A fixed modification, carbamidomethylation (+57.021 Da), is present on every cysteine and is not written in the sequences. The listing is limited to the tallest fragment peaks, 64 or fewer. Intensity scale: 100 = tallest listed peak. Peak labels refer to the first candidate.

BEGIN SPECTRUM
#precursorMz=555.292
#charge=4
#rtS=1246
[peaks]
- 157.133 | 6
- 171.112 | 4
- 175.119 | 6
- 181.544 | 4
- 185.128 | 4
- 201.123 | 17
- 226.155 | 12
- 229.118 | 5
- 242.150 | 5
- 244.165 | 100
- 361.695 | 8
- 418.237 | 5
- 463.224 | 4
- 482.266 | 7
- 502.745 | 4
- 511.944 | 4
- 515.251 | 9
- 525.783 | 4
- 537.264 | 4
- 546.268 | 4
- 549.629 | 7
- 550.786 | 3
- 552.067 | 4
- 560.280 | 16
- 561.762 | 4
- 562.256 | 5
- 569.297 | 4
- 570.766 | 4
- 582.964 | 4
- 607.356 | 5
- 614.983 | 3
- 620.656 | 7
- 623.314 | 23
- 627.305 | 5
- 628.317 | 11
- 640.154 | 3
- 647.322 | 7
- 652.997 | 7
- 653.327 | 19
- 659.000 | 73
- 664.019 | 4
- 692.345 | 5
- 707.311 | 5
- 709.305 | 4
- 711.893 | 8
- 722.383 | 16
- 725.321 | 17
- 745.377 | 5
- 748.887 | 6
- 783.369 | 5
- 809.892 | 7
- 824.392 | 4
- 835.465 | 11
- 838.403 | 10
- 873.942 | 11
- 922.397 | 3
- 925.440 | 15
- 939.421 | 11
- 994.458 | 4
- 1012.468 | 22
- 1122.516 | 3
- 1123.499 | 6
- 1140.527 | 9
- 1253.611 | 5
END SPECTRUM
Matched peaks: 244.165 is y2 +PK, 628.317 is y11++, 692.345 is y12++ +Q, 748.887 is y13++ +L, 664.019 is y17+++, 229.118 is b2 +DL, 623.314 is b5 +KEH, 722.383 is b6 +V, 361.695 is b6++, 835.465 is b7 +L, 418.237 is b7++, 482.266 is b8++ +Q, 525.783 is b9++ +S, 569.297 is b10++ +S, 620.656 is b16+++, 659.000 is b17+++ +D, 226.155 is y2-H2O, 201.123 is a2, 550.786 is parent-H2O++++, 242.150 is LQ internal
Sequence: DLKEHVLQSSLSQEHKDPK, very strong, 99%
Modifications: none
Chemical formula: C95H156N28O33
Theoretical neutral mass: 2217.1390 Da
Share of listed intensity explained: 52%
Source protein: DNA-binding protein RFX5 (RFX5, P48382)
Measured neutral mass: 2217.139 Da

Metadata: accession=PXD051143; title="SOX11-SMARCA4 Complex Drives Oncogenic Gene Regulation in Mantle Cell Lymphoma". Biological source: Homo sapiens. The sample: strain: JVM2; material: nuclear protein extract; genotype: BioID2-SOX11 fusion; treatment: doxycycline 0.1 ug/mL and biotin 50 uM; time: 24 h; extract: streptavidin pull-down of biotinylated proteins. The peptides result from digestion with trypsin. Spectra from Orbitrap Fusion Lumos, fragmentation method HCD.